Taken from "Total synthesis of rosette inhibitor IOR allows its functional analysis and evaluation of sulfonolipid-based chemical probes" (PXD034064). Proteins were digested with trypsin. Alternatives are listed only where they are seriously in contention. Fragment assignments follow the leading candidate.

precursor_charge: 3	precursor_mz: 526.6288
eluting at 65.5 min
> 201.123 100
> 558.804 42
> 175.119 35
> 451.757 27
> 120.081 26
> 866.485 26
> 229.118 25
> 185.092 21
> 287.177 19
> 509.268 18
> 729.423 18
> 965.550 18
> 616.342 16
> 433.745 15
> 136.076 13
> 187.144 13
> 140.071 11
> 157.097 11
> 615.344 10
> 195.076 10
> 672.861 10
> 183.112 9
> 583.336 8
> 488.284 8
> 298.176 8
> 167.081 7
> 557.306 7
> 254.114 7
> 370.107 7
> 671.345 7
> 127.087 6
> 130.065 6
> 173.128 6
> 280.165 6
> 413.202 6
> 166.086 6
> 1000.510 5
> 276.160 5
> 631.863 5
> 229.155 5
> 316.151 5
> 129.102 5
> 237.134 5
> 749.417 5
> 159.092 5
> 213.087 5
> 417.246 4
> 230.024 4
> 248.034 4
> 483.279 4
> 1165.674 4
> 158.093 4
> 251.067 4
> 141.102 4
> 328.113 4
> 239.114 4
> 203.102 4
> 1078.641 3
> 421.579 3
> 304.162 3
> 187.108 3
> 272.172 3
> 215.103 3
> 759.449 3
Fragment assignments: 175.119 y1 +R, 304.162 y2 +E, 417.246 y3 +L, 488.284 y4 +A, 616.342 y5 +Q, 729.423 y6 +L, 866.485 y7 +H, 433.745 y7++, 965.550 y8 +V, 483.279 y8++, 1078.641 y9 +I, 1165.674 y10 +S, 583.336 y10++, 631.863 y11++ +P, 421.579 y11+++, 229.118 b2 +DL, 316.151 b3 +S, 413.202 b4 +P, 158.093 y1-NH3, 201.123 a2, 157.097 int(SP-CO), 167.081 int(SP-H2O), 185.092 int(SP), 237.134 int(VH), 280.165 int(LSP-H2O), 298.176 int(LSP)
ID: DLSPSIVHLQALER, 99%
Mods: none
Calculated monoisotopic mass: 1576.8573 Da
Explained intensity: 52%
Bonds covered: 12 of 13
Precursor neutral mass: 1576.865 Da
Residues whose order the peaks leave open: D1-L2